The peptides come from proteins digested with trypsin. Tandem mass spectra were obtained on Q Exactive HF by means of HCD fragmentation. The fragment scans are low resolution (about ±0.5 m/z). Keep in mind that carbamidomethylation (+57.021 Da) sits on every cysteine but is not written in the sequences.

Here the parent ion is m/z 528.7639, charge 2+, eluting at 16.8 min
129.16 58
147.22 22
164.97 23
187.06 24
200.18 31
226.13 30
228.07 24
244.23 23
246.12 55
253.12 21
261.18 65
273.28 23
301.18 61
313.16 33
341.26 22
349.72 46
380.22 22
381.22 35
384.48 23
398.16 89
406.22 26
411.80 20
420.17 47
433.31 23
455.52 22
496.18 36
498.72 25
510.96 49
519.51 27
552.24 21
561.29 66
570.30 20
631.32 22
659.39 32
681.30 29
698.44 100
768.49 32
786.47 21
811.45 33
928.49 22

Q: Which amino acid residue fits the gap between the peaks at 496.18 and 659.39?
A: The separation is 163.21, consistent with tyrosine (Y) at residue mass 163.06.

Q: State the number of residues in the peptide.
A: It contains 9 residues.

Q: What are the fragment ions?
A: 698.44 y5+, 398.16 y3+, 561.29 y4+, 261.18 y2+, 129.16 y1-H2O+, 246.12 b3+, 349.72 y5++, 496.18 b5+, 381.22 y3-NH3+, 811.45 y6+, 659.39 b6+, 681.30 y5-NH3+, 406.22 y6++, 228.07 b3-H2O+, 244.23 y2-NH3+, 341.26 b4-H2O+, 147.22 y1+, 380.22 y3-H2O+, 631.32 a6+

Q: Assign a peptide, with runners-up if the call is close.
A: SGTIHYHNK (confidence 99%)